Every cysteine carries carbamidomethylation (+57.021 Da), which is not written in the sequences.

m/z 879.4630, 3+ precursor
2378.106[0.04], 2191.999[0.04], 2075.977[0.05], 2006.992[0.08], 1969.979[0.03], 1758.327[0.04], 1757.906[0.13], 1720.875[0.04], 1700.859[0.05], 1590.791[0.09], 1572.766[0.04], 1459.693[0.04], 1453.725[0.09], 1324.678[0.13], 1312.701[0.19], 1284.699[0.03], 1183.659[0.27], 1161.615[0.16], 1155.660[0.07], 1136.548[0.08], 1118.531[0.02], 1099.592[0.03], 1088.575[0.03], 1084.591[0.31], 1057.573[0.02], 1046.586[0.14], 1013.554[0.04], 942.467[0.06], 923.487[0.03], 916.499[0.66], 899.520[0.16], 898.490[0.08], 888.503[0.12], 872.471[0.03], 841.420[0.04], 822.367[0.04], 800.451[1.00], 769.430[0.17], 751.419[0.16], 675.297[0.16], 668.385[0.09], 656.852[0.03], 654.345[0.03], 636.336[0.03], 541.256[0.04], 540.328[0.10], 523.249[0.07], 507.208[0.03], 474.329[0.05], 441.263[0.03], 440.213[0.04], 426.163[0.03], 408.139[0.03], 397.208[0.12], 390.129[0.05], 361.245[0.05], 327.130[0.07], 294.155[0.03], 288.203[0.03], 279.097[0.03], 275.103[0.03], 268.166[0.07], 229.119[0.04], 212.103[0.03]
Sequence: RGNIVQTFPAVEYDFVPNDLTIK, probability 0.99
Mass error: +1.0 ppm
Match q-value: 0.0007
Organism: Nematostella vectensis
Fragment assignments: 800.451 [y7] | 916.499 [b8] | 1084.591 [b10] | 1183.659 [b11] | 1312.701 [b12] | 769.430 [b7] | 899.520 [y8] | 1161.615 [y10] | 675.297 [internal PAVEYD] | 751.419 [b7-H2O] | 1046.586 [y9] | 1324.678 [y11] | 397.208 [internal PAVE] | 888.503 [a8] | 540.328 [b5] | 668.385 [b6] | 1590.791 [b14] | 1453.725 [y12] | 898.490 [b8-H2O] | 327.130 [internal PND] | 1155.660 [a11] | 268.166 [internal PAV] | 361.245 [y3] | 474.329 [y4] | 390.129 [internal EYD-H2O] | 1013.554 [b9] | 229.119 [internal VE] | 1720.875 [y15] | 440.213 [internal PNDL] | 1284.699 [a12] | 212.103 [internal PN] | 426.163 [internal YDF] | 279.097 [internal YD] | 656.852 [b12++] | 507.208 [internal VEYD] | 654.345 [internal PNDLTI] | 408.139 [internal EYD]

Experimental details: Sample origin: Nematostella vectensis. The protease here was trypsin. The data come from Q Exactive. Charge deconvolution was applied to those fragments whose charge was readable.